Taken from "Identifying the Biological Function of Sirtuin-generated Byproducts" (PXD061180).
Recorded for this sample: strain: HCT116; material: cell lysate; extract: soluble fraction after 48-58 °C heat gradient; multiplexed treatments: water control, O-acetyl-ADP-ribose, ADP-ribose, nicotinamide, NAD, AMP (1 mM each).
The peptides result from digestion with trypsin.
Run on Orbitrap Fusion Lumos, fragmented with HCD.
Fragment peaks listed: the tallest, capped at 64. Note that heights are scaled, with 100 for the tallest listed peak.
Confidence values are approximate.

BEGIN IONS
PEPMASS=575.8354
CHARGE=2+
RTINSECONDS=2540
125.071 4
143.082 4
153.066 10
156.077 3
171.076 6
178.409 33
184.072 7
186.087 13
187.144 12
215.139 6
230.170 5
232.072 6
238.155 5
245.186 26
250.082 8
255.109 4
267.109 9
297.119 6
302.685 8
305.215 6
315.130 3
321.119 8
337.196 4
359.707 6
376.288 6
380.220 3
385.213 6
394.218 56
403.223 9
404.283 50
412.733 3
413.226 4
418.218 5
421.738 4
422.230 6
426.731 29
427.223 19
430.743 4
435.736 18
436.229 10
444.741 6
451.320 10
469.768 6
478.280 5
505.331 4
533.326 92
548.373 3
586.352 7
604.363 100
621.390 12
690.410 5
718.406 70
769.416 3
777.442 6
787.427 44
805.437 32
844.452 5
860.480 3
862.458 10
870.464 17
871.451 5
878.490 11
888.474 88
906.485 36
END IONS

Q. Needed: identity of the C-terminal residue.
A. L/I (leucine or isoleucine).

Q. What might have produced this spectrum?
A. {"[+304.2071]-VEANSTLL": "99%"}

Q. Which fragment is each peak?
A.
  604.363 b3
  533.326 b2
  888.474 b6-H2O
  718.406 b4
  404.283 b1
  787.427 b5-H2O
  906.485 b6
  805.437 b5
  245.186 y2
  186.087 internal-AN
  187.144 internal-TL-CO
  878.490 a6
  586.352 b3-H2O
  305.215 cleaved tag
  777.442 a5
  297.119 internal-EAN-H2O
  215.139 internal-TL
  376.288 a1
  690.410 a4
  505.331 a2
  315.130 internal-EAN